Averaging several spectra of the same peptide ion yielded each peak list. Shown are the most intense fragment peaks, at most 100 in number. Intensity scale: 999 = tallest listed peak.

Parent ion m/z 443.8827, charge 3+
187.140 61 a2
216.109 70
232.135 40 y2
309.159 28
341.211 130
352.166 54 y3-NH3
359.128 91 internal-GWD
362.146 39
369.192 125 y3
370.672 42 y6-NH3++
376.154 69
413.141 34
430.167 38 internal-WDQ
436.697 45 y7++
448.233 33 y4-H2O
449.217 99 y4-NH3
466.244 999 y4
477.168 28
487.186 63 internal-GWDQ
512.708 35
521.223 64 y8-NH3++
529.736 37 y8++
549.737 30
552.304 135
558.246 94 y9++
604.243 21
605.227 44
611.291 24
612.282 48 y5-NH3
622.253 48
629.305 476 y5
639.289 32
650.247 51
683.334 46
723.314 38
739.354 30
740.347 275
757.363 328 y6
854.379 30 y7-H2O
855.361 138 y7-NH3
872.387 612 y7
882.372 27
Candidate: TLGWDQYPHGR (near certain, 99%)
Modifications: none; Formula: C60H84N18O17; Share of listed intensity explained: 74%; Bond coverage: 8 of 10; Source protein: Methylenetetrahydrofolate reductase (NADH) 1 (Q9SE94); Location: 343-353; Protein's organism: Zea mays; Order not fixed by the main ion series: T1-L2, G10-R11

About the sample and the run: Sample species: Zea mays. Tandem mass spectra were obtained by CID.